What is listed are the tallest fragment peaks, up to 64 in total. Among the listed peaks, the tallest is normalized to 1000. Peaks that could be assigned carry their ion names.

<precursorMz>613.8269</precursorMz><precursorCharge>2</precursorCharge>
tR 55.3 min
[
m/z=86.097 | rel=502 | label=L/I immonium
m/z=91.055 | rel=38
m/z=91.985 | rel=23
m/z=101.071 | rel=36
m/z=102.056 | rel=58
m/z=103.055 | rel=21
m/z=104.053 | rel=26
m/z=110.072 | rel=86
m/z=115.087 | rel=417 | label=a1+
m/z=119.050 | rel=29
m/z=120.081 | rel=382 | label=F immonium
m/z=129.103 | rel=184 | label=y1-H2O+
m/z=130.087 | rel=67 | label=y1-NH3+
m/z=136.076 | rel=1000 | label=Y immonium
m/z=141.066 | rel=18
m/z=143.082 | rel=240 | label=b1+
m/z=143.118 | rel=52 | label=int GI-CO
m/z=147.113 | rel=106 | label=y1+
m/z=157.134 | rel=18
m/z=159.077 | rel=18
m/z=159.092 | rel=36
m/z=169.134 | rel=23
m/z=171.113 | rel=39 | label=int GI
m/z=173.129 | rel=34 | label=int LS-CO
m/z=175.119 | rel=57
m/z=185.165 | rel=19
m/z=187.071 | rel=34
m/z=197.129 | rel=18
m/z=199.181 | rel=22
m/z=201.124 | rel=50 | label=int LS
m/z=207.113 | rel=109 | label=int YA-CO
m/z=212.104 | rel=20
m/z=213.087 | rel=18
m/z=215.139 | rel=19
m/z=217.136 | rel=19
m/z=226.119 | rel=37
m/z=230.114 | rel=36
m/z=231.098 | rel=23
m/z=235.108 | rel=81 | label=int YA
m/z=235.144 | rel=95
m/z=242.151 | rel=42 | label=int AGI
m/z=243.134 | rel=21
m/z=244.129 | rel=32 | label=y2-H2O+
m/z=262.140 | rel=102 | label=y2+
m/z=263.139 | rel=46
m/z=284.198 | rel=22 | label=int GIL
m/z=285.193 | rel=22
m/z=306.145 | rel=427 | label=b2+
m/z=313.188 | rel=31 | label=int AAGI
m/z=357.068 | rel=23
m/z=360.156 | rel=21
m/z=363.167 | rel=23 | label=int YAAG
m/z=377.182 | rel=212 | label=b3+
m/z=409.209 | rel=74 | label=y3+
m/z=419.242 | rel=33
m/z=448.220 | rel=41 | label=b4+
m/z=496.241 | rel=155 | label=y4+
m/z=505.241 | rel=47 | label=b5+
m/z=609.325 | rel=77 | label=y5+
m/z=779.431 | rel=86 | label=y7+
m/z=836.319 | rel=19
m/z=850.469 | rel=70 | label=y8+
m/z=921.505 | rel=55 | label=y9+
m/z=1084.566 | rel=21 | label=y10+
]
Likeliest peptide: [+43.0058]-VYAAGILSFDK
ID confidence: 0.90
Molecular formula: C57H87N13O17
Calculated mass: 1225.6343 Da
Precursor mass error: +4.0 ppm
Bond coverage: 10 of 10
Precursor neutral mass: 1225.639 Da
Order not shown by the fragments: none

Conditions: enzyme=trypsin. Spectra were acquired by HCD fragmentation; the instrument was Q Exactive.